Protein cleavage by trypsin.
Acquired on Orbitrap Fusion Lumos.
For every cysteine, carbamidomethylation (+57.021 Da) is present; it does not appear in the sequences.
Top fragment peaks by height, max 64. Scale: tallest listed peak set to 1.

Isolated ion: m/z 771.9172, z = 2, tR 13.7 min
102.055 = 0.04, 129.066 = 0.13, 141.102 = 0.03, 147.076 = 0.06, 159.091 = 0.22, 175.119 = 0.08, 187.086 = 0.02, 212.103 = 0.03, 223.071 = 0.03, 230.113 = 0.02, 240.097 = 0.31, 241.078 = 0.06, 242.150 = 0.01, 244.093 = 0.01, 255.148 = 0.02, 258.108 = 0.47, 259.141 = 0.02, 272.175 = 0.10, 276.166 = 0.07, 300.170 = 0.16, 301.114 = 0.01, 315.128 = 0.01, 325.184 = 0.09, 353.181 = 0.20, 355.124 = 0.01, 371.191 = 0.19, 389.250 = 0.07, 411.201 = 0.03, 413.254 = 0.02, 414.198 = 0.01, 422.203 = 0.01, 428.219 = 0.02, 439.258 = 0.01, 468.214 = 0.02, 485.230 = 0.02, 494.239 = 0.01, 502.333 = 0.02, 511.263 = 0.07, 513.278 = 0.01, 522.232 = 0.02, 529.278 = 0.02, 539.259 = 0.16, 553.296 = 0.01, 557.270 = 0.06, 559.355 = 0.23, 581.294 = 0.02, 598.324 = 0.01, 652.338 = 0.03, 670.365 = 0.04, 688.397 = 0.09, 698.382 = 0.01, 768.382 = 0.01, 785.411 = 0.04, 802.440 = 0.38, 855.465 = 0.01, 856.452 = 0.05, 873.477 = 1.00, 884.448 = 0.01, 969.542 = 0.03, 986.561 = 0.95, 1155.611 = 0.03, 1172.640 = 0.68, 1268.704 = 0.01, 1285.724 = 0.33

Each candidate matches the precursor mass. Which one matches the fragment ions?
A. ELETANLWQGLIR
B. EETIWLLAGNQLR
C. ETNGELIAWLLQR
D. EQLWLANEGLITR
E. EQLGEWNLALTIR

The peptide is EQLWLANEGLITR (D). How many b and y ions match? 1 for A, 1 for B, 1 for C, 14 for D and 9 for E.

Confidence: confident, 99%
Fragment assignments:
* 175.119 = y1
* 276.166 = y2
* 389.250 = y3
* 502.333 = y4
* 559.355 = y5
* 688.397 = y6
* 802.440 = y7
* 873.477 = y8
* 986.561 = y9
* 1172.640 = y10
* 1285.724 = y11
* 258.108 = b2
* 371.191 = b3
* 557.270 = b4
* 259.141 = y2-NH3
* 785.411 = y7-NH3
* 855.465 = y8-H2O
* 856.452 = y8-NH3
* 969.542 = y9-NH3
* 1155.611 = y10-NH3
* 1268.704 = y11-NH3
* 240.097 = b2-H2O
* 241.078 = b2-NH3
* 353.181 = b3-H2O
* 539.259 = b4-H2O
* 652.338 = b5-H2O
* 102.055 = a1
* 230.113 = a2
* 529.278 = a4
* 242.150 = internal-QL
* 244.093 = internal-NE
* 272.175 = internal-LW-CO
* 300.170 = internal-LW
* 301.114 = internal-NEG
* 315.128 = internal-ANE
* 413.254 = internal-LWL
* 414.198 = internal-NEGL
* 159.091 = immonium W